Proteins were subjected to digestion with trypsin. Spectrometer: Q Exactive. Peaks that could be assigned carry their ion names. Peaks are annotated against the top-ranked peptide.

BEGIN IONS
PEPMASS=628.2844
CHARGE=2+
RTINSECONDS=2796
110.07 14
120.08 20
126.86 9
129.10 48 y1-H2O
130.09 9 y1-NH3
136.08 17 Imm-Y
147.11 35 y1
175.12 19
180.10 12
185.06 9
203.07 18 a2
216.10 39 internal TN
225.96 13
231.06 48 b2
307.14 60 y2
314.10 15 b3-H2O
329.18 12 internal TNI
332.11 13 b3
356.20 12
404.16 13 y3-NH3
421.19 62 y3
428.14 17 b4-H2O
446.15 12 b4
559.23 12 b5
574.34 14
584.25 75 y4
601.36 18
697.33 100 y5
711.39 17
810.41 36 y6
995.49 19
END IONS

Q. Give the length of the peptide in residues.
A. Number of residues: 10.

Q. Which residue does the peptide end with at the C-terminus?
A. That is lysine (K).

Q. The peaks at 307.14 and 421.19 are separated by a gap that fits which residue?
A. The two peaks differ by 114.05; this matches asparagine (N), residue mass 114.04.

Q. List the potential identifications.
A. DDTNILYNC(cam)K
Confidence: near certain

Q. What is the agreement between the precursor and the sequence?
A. Theoretical m/z 628.2848; mass error -0.6 ppm.